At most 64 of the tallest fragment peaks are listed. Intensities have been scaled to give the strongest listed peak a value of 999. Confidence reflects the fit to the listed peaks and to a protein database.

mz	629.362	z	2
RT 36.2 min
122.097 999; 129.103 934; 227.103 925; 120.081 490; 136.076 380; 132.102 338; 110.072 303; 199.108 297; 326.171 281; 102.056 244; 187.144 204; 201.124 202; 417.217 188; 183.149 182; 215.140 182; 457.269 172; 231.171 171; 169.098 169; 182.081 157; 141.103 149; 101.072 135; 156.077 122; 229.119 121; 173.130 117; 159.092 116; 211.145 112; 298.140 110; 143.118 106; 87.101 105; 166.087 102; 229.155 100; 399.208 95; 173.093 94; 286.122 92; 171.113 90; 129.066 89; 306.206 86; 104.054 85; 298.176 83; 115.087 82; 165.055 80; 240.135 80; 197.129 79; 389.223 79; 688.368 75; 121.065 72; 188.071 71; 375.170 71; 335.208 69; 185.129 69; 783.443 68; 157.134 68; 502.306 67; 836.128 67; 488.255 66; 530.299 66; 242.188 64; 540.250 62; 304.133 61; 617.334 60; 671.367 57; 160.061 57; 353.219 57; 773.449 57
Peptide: [Formyl]-M[Oxidation]KIISLAPEVL
Est. probability: 25%
Close rivals: M[Oxidation]K[Formyl]IISLAPEVL 15%; none of these 60%
Measured neutral mass: 1256.709 Da
Fragment assignments (first sequence):
122.097 999 = ?; 129.103 934 = ?; 227.103 925 = ?; 120.081 490 = ?; 136.076 380 = ?; 132.102 338 = y(1); 110.072 303 = ?; 199.108 297 = ?; 326.171 281 = ?; 102.056 244 = Imm-E; 187.144 204 = ?; 201.124 202 = ?; 417.217 188 = b(3); 183.149 182 = ?; 215.140 182 = ?; 457.269 172 = y(4); 231.171 171 = y(2); 169.098 169 = ?; 182.081 157 = ?; 141.103 149 = ?; 101.072 135 = ?; 156.077 122 = ?; 229.119 121 = ?; 173.130 117 = ?; 159.092 116 = ?; 211.145 112 = ?; 298.140 110 = ?; 143.118 106 = ?; 87.101 105 = ?; 166.087 102 = ?; 229.155 100 = ?; 399.208 95 = b(3)-H2O; 173.093 94 = ?; 286.122 92 = b(2)-H2O; 171.113 90 = ?; 129.066 89 = ?; 306.206 86 = ?; 104.054 85 = Imm-M; 298.176 83 = ?; 115.087 82 = ?; 165.055 80 = ?; 240.135 80 = b(2)-CH4SO; 197.129 79 = ?; 389.223 79 = a(3); 688.368 75 = ?; 121.065 72 = ?; 188.071 71 = ?; 375.170 71 = ?; 335.208 69 = ?; 185.129 69 = ?; 783.443 68 = b(7)-H2O; 157.134 68 = ?; 502.306 67 = a(4); 836.128 67 = ?; 488.255 66 = ?; 530.299 66 = b(4); 242.188 64 = ?; 540.250 62 = ?; 304.133 61 = b(2); 617.334 60 = b(5); 671.367 57 = ?; 160.061 57 = ?; 353.219 57 = b(3)-CH4SO; 773.449 57 = ?

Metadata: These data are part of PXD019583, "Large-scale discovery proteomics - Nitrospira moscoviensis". The specimen is from Nitrospira moscoviensis. Recorded for this sample: strain: M-1; genome: NZ_CP011801.1; material: cells; medium: NOB mineral salts medium with nitrite; setting: membrane bioreactor, steady state; extract: membrane protein fraction (DDM solubilised). Proteins were cut into peptides with chymotrypsin. Instrument for these spectra: Q Exactive.